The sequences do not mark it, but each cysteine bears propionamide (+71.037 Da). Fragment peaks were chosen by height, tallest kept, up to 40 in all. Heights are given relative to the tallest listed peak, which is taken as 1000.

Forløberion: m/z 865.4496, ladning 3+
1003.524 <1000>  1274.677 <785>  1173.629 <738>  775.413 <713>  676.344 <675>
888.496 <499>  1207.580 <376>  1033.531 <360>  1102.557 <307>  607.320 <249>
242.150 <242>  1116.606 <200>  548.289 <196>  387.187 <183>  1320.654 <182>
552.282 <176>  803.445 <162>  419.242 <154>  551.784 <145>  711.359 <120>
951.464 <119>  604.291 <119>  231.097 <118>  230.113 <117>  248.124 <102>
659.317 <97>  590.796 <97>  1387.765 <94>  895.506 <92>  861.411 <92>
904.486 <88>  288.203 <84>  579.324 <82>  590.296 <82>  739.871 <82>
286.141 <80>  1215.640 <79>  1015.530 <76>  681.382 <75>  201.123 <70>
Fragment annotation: 201.123 = internal VT | 231.097 = internal TE | 242.150 = b2 | 286.141 = internal GLD | 288.203 = y2 | 387.187 = internal TGLD | 419.242 = y3 | 548.289 = y4 | 579.324 = a5 | 590.296 = b5-NH3 | 604.291 = b10²⁺ | 607.320 = b5 | 659.317 = y5-NH3 | 676.344 = y5 | 711.359 = b12²⁺ | 739.871 = b13²⁺ | 775.413 = y6 | 803.445 = b7 | 888.496 = y7 | 904.486 = b8 | 1003.524 = y8 | 1015.530 = b9-H2O | 1033.531 = b9 | 1116.606 = y9 | 1173.629 = y10 | 1207.580 = b10 | 1274.677 = y11 | 1320.654 = b11 | 1387.765 = y12
Interpretation: LQVEHPVTECITGLDLVQEMIR
Confidence: high
Modifications: only the fixed ones; Chemical formula: C112H188N30O36S2; Bonds covered: 16 of 21; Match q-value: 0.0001; Protein: Propionyl-CoA carboxylase alpha chain, mitochondrial (PCCA, P05165); Taxon: Homo sapiens; Residues the ladder does not order: L1-Q2, V3-H5, P6-V7, I21-R22

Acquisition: Sample from Homo sapiens. Recorded for this sample: material: brain tissue, Brodmann area 39; extract: sarkosyl-insoluble fraction; clinical group: progressive supranuclear palsy. Digestion: trypsin. Data were collected with HCD fragmentation on Q Exactive HF.